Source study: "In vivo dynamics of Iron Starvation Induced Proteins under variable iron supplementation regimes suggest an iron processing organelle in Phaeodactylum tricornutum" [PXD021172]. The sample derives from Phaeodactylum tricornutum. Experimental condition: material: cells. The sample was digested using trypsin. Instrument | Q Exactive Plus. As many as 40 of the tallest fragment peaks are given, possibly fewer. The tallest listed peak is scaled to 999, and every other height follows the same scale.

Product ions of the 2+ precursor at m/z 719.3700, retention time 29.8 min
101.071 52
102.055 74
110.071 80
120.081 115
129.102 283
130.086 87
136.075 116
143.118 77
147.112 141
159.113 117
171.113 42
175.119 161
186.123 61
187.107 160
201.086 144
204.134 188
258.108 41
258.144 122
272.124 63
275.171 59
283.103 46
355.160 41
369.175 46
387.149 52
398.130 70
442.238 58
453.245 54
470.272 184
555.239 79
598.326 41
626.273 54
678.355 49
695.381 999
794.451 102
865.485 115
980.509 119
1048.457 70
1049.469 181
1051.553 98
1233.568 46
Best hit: SVAEADAVPGAPPTR (near certain)
Modified residues: none; Chemical formula: C61H100N18O22; Calculated mass: 1436.7260 Da; Precursor error: -0.4 ppm; Bond coverage: 10 of 14
Labelled peaks: y7 at 695.381; y4 at 470.272; y1 at 175.119; b2 at 187.107; internal AE at 201.086; b3 at 258.144; y10 at 980.509; a2 at 159.113; y9 at 865.485; y8 at 794.451; y11 at 1051.553; b6-18 at 555.239; internal VA-28 at 143.118; immonium E at 102.055; internal AEA at 272.124; b7-18 at 626.273; y4-17 at 453.245; internal AEAD at 387.149; y7-17 at 678.355; b4-18 at 369.175; internal VA at 171.113; y6 at 598.326; internal ADA at 258.108